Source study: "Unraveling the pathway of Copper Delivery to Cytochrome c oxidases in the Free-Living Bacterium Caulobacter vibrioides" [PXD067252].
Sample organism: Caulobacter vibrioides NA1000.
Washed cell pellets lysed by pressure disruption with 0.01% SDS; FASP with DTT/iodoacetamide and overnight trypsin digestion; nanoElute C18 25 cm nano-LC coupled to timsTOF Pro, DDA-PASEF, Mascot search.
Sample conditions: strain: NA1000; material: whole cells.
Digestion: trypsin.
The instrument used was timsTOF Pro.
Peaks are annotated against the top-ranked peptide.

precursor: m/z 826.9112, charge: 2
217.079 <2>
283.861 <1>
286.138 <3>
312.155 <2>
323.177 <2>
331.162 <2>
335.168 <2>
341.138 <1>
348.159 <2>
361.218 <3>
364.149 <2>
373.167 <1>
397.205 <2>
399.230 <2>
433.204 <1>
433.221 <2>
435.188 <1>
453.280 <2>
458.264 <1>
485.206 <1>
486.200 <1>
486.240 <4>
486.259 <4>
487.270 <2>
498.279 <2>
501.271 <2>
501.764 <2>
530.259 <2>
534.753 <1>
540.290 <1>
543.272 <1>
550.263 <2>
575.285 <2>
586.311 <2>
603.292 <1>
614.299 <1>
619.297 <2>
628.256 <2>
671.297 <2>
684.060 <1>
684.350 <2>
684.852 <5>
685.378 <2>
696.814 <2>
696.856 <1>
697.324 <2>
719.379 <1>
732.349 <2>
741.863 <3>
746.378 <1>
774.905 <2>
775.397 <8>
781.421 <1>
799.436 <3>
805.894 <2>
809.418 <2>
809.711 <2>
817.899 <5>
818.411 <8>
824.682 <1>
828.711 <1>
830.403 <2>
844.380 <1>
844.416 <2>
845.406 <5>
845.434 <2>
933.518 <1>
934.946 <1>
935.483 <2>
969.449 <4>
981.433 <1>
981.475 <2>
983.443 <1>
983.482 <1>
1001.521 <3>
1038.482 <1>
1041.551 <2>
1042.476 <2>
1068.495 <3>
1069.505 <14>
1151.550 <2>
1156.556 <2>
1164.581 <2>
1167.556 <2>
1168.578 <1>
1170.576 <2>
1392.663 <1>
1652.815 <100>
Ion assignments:
286.138 → b3
361.218 → y3
399.230 → b4
458.264 → a5
486.259 → b5
498.279 → y4
534.753 → b10^2+
575.285 → y10-H2O^2+
619.297 → y11-NH3^2+
684.350 → y12^2+
741.863 → y13^2+
781.421 → a8
809.418 → b8
817.899 → precursor-H2O^2+
818.411 → precursor-NH3^2+
844.416 → y7
969.449 → b9
981.475 → y8
1167.556 → y10
1652.815 → precursor
Matches:
  GIDLSVSHC(+57.02)VSHSVR | 99%
Mods: carbamidomethylation on C9
Elemental formula: C68H113N23O23S
Precursor error: -1.3 ppm
Matched intensity: 51%
Bond coverage: 10 of 14
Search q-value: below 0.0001
Order not shown by the fragments: G1-I2, V6-S7, S13-R15